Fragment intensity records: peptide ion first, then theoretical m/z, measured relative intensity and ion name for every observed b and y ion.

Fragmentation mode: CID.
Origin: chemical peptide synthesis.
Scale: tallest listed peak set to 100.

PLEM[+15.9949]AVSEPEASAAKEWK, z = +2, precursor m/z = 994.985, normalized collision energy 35
333.192 5 y2
340.187 7 b3
462.235 7 y3
487.222 10 b4
510.261 1 y9^2
558.259 14 b5
558.788 4 y10^2
590.330 8 y4
623.309 3 y11^2
657.328 22 b6
661.367 9 y5
666.825 3 y12^2
716.359 4 y13^2
732.404 6 y6
744.360 8 b7
764.372 2 b15^2
819.436 13 y7
825.396 6 y15^2
828.893 8 b16^2
873.402 22 b8
890.473 28 y8
921.933 8 b17^2
946.459 6 y17^2
970.455 7 b9
1019.516 1 y9
1099.498 10 b10
1116.568 100 y10
1170.535 4 b11
1245.611 15 y11
1257.567 1 b12
1332.643 73 y12
1399.641 1 b14
1431.711 18 y13
1502.749 9 y14
1527.736 5 b15
1649.784 1 y15
1656.779 9 b16
1778.827 1 y16
1842.858 2 b17
1891.911 1 y17

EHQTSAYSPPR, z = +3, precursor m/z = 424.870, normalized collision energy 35
134.058 1 b2^2
175.119 3 y1
185.116 10 y3^2
198.087 1 b3^2
228.632 36 y4^2
267.109 2 b2
272.172 9 y2
292.127 4 b5^2
310.164 81 y5^2
327.646 19 b6^2
345.682 8 y6^2
369.224 89 y3
389.198 4 y7^2
395.167 20 b3
409.177 60 b7^2
439.722 4 y8^2
452.693 57 b8^2
456.257 100 y4
496.215 2 b4
501.220 2 b9^2
503.751 3 y9^2
549.746 2 b10^2
572.281 3 y10^2
583.247 9 b5
619.320 29 y5
654.284 34 b6
690.357 4 y6
777.389 1 y7
817.348 11 b7
904.380 2 b8

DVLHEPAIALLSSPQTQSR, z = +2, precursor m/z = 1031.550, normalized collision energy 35
390.210 1 y3
465.246 10 b4
491.257 1 y4
502.262 1 y9^2
530.295 1 b10^2
594.288 37 b5
594.323 37 y11^2
619.316 1 y5
630.353 1 b12^2
686.383 1 y13^2
691.341 1 b6
716.369 17 y6
734.910 1 y14^2
762.378 5 b7
786.425 1 b15^2
799.431 1 y15^2
803.401 16 y7
836.949 1 b16^2
867.960 14 y16^2
875.462 12 b8
890.433 24 y8
924.502 6 y17^2
944.494 1 b18^2
946.499 10 b9
974.037 6 y18^2
1003.517 16 y9
1059.583 11 b10
1116.601 14 y10
1172.667 15 b11
1187.638 25 y11
1259.699 7 b12
1300.722 5 y12
1346.731 3 b13
1371.759 3 y13
1443.784 1 b14
1468.812 100 y14
1571.843 1 b15
1597.854 14 y15
1672.891 1 b16
1734.913 1 y16
1800.949 1 b17
1887.981 1 b18

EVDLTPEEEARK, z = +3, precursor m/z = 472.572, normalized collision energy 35
147.113 1 y1
229.118 1 b2
252.150 1 y4^2
303.214 1 y2
316.672 1 y5^2
344.145 1 b3
374.251 1 y3
381.193 1 y6^2
429.719 34 y7^2
457.229 1 b4
480.243 100 y8^2
503.294 1 y4
536.785 13 y9^2
558.277 1 b5
594.299 37 y10^2
632.336 1 y5
635.302 1 b11^2
643.833 1 y11^2
655.330 1 b6
761.379 1 y6
784.372 1 b7
858.432 1 y7
913.415 1 b8

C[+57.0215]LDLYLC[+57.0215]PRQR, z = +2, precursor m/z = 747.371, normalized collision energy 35
274.122 2 b2
303.178 2 y2
358.685 2 y5^2
389.149 10 b3
415.227 2 y6^2
459.279 3 y3
496.758 6 y7^2
502.233 3 b4
553.300 100 y8^2
556.331 9 y4
596.286 1 b9^2
610.814 2 y9^2
660.315 3 b10^2
665.296 5 b5
667.356 2 y10^2
716.362 17 y5
778.380 4 b6
829.446 4 y6
938.411 1 b7
992.509 2 y7
1105.594 1 y8
1191.565 2 b9
1220.620 2 y9
1319.624 4 b10

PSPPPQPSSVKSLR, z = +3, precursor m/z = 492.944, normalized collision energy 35
175.119 1 y1
185.092 11 b2
188.121 1 y3^2
252.169 1 y4^2
282.145 1 b3
288.203 1 y2
301.703 1 y5^2
345.219 1 y6^2
375.235 4 y3
379.198 2 b4
437.261 9 y8^2
476.250 1 b5
501.291 1 y9^2
503.330 2 y4
549.817 11 y10^2
551.798 7 b11^2
595.314 1 b12^2
598.343 37 y11^2
602.398 1 y5
604.309 2 b6
646.870 100 y12^2
651.856 1 b13^2
689.430 1 y6
690.386 22 y13^2
776.462 1 y7
788.394 1 b8
873.515 4 y8
875.426 1 b9
1098.627 1 y10
1195.679 1 y11